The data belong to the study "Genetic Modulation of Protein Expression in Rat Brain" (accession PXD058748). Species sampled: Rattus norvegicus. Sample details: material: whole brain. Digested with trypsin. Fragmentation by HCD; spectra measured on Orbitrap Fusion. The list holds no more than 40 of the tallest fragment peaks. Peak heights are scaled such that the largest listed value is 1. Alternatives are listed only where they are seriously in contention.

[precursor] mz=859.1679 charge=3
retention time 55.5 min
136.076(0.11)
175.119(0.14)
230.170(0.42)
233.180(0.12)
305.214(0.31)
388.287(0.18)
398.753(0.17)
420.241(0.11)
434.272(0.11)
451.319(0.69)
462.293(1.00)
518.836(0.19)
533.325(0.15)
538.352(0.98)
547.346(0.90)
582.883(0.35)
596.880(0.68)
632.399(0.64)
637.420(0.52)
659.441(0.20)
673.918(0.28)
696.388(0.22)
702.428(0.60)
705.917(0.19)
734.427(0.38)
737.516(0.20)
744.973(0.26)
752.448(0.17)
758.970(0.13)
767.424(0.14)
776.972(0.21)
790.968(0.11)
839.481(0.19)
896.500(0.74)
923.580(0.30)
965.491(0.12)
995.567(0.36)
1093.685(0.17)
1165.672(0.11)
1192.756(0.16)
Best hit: (tmtpro)-K(tmtpro)ADIGVAM(ox)GIVGSDVSK(tmtpro) - almost certain, 99%
Modifications: a TMTpro tag on the N-terminus, a TMTpro tag on K1, oxidation on M8 and a TMTpro tag on K17; Calculated monoisotopic mass: 2574.4873 Da; Error: -2.1 ppm; Explained intensity: 70%; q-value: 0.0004; Residues the ladder does not order: A2-D3
Fragment assignments: {"intact tag": 305.214, "y(5)^2": 420.241, "y(1)": 451.319, "b(3)^2": 462.293, "b(4)^2": 518.836, "y(2)": 538.352, "b(5)^2": 547.346, "b(6)^2": 596.880, "b(7)^2": 632.399, "y(3)": 637.420, "b(8)^2": 705.917, "b(9)^2": 734.427, "b(1)": 737.516, "y(4)": 752.448, "b(10)^2": 790.968, "y(5)": 839.481, "y(6)": 896.500, "b(3)": 923.580, "y(7)": 995.567, "b(5)": 1093.685, "y(9)": 1165.672, "b(6)": 1192.756}